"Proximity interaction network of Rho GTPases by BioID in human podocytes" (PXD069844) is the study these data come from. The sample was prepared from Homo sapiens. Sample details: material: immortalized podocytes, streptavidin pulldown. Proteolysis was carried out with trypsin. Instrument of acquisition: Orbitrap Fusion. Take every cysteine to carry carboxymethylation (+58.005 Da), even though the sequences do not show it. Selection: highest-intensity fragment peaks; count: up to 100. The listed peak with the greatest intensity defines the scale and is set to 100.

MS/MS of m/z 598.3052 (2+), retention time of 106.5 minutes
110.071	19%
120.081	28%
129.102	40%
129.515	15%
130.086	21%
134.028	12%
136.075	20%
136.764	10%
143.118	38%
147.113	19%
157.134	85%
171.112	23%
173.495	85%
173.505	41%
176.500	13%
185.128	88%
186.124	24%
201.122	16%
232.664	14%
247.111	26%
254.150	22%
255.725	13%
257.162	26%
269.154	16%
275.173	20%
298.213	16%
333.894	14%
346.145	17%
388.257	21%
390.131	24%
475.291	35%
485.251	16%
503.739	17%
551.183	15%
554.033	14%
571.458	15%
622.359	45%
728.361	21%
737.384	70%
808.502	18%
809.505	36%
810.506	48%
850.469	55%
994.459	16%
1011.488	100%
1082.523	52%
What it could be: {"IACLDFSLQK": "99%"}
Modifications: only the fixed ones; Formula: C53H86N12O17S; Precursor mass error: +0.3 ppm; Explained intensity: 54%; Protein match: T-complex protein 1 subunit alpha (TCP1, P17987)
Marked peaks: [(147.11, "y1"), (275.17, "y2"), (388.26, "y3"), (475.29, "y4"), (622.36, "y5"), (737.38, "y6"), (850.47, "y7"), (1011.49, "y8"), (1082.52, "y9"), (185.13, "b2"), (346.15, "b3"), (129.10, "y1-H2O"), (130.09, "y1-NH3"), (257.16, "y2-H2O"), (994.46, "y8-NH3"), (157.13, "a2"), (201.12, "internal SL"), (120.08, "immonium F")]